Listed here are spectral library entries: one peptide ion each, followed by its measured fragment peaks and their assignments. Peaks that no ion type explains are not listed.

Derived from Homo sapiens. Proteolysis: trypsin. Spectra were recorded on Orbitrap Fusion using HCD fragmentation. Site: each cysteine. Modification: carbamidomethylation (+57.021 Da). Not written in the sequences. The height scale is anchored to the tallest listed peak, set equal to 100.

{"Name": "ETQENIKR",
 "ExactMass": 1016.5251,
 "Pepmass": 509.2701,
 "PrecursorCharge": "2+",
 "mz_array": [175.120,203.102,213.088,303.213,341.144,385.220,385.710,416.301,444.742,500.256,530.339,659.386,787.440],
 "intensity_array": [84,15,16,35,18,25,41,29,18,70,58,100,64],
 "label": ["y1","a2","b2-H2O","y2","b3-H2O","y6-H2O 2+","y6-NH3 2+","y3","y7 2+","prec-H2O 2+","y4","y5","y6"]}
Est. probability: 99%

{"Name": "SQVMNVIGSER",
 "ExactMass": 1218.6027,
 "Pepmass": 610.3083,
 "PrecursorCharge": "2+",
 "mz_array": [175.119,216.098,315.164,448.217,494.255,557.787,561.297,660.366,774.411,905.452,1004.517],
 "intensity_array": [33,96,24,25,16,14,61,25,45,100,68],
 "label": ["y1","b2","b3","y4","y9-NH3 2+","y10-H2O 2+","y5","y6","y7","y8","y9"]}
Est. probability: 99%